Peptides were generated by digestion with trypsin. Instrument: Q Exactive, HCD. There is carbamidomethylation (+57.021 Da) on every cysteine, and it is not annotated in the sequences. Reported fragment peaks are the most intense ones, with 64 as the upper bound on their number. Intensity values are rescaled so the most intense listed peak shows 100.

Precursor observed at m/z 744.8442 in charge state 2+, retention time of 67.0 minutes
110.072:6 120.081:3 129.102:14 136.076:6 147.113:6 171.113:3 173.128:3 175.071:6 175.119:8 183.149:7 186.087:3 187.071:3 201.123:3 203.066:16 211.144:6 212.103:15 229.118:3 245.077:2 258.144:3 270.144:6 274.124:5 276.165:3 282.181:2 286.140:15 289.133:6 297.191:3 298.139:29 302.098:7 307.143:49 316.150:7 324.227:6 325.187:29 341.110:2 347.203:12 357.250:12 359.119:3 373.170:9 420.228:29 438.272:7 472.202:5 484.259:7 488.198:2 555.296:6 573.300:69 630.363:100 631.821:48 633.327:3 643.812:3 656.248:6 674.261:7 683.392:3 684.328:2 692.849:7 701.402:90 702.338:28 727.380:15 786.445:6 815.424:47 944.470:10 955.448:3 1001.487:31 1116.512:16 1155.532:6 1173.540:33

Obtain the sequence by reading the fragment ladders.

A neutral mass of 1487.674 Da follows from the precursor at m/z 744.8442 with charge 2+.

Take water plus a proton (19.018) as the start and read the y series from the C-terminus:
y1 175.119: +156.101 = R
y2 276.165: +101.046 = T
y3 347.203: +71.038 = A
y5 573.300: +226.097 = perhaps E + P (order unknown)
y6 702.338: +129.038 = E
y7 815.424: +113.086 = L/I
y8 944.470: +129.046 = E
y9 1001.487: +57.017 = G
y10 1116.512: +115.025 = D
y11 1173.540: +57.028 = G
From the end of the y ladder to the whole peptide (MH+): 315.14 = perhaps E + W (order unknown)

From a start of one proton (1.007), the b ions read from the N-terminal end:
b2 203.066: +202.059 = perhaps A + M, or D + S (order unknown)
b3 316.150: +113.084 = L/I
b4 373.170: +57.020 = G
b5 488.198: +115.028 = D
b(n) 674.261: +186.063 = perhaps W, or A + D, or E + G (order unknown)

Result: <gap 202.059>LGDGELE<gap 226.097>ATR, incomplete where a mass is shown. Read L as L or I.

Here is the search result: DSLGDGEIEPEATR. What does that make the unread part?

Gap 202.059 -> DS (202.059)
Gap 226.097 -> PE (226.095)
Calculated mass 1487.674 Da; observed 1487.674 Da.

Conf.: secure, 99%
Annotation:
175.071  a2
175.119  y1
203.066  b2
258.144  internal SLG
276.165  y2
286.140  internal LGD
298.139  b3-H2O
302.098  internal DGE
316.150  b3
347.203  y3
359.119  internal GDGE
373.170  b4
488.198  b5
573.300  y5
643.812  y12^2
656.248  b7-H2O
674.261  b7
684.328  y6-H2O
702.338  y6
815.424  y7
944.470  y8
1001.487  y9
1116.512  y10
1155.532  y11-H2O
1173.540  y11